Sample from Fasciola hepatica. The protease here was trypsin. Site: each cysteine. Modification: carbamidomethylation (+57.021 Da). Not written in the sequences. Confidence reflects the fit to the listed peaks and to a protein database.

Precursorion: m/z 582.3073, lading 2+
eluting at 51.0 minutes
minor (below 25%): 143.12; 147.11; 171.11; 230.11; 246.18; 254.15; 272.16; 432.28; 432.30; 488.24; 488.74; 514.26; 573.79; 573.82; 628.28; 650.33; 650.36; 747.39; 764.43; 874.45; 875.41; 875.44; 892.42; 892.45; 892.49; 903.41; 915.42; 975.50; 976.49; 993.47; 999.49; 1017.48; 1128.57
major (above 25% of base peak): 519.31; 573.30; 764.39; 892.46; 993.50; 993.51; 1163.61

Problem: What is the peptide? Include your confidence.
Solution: GITQNMSSVVK
Chance of being right: 0.99

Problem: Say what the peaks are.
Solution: 143.12: a2, 147.11: y1, 171.11: b2, 230.11: int(TQ), 246.18: y2, 254.15: b3-H2O, 272.16: b3, 432.28: y4, 488.24: y9-H2O^2+, 488.74: y9-NH3^2+, 514.26: b5, 519.31: y5, 573.30: precursor-H2O^2+, 573.79: precursor-NH3^2+, 628.28: b6-NH3, 650.36: y6, 764.39: y7, 874.45: y8-H2O, 875.44: y8-NH3, 892.46: y8, 975.50: y9-H2O, 976.49: y9-NH3, 993.51: y9, 999.49: b10-H2O, 1163.61: precursor

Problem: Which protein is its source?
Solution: Charged multivesicular body protein 1 (D915_010968, A0A2H1BSG0), residues 84 to 94.